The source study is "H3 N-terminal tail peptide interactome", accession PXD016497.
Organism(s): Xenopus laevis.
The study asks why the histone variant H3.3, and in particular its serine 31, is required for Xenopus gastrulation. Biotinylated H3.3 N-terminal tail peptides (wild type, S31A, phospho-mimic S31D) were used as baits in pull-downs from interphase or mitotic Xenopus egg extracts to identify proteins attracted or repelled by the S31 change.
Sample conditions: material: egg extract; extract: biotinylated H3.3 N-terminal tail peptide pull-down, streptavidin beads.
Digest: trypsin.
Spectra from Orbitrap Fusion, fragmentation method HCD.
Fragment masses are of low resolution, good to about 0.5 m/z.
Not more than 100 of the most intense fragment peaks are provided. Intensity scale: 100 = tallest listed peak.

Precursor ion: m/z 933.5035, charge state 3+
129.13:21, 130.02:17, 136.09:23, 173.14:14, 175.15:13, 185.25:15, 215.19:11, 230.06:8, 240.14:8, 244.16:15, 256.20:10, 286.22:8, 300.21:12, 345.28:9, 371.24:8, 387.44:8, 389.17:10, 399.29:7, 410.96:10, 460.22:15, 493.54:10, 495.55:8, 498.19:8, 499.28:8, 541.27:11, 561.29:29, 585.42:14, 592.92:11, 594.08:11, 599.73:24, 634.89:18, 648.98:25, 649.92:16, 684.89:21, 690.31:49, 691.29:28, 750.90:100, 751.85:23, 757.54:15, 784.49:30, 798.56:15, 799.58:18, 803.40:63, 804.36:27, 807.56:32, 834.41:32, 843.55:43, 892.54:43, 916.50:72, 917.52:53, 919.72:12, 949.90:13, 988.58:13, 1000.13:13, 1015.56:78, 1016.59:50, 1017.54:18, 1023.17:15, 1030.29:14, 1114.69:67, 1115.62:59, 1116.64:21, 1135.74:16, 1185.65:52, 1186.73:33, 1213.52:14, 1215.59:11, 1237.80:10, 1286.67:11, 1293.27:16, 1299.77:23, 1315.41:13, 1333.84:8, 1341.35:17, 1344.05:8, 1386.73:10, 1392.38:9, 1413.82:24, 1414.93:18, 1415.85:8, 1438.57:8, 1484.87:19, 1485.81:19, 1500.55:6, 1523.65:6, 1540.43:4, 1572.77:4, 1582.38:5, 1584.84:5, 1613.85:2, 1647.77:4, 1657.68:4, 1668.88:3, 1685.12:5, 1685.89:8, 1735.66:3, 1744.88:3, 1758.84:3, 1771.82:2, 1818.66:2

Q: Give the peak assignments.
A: 750.90 -> b_13^2; 1015.56 -> y_9; 916.50 -> y_8; 1114.69 -> y_10; 803.40 -> y_7; 1115.62 -> y_10 iso1; 917.52 -> y_8 iso1; 1185.65 -> y_11; 1016.59 -> y_9 iso1; 690.31 -> y_6; 892.54 -> b_16^2; 1186.73 -> y_11 iso1; 807.56 -> b_14^2; 561.29 -> y_5; 691.29 -> y_6 iso1; 804.36 -> y_7 iso1; 1413.82 -> y_13; 1484.87 -> y_14; 1485.81 -> y_14 iso1; 1414.93 -> y_13 iso1; 460.22 -> y_4; 175.15 -> y_1; 1215.59 -> b_10; 389.17 -> y_3; 256.20 -> b_2; 371.24 -> y_3-H2O; 1500.55 -> b_13; 1685.12 -> y_16; 1613.85 -> b_14

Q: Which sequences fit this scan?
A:
#1 RVKENEDDQTVADLAVVLLETATLR, 0.99

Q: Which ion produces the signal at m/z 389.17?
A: Peak m/z 389.17 -> y_3: the last 3 residues (TLR), charge 1+.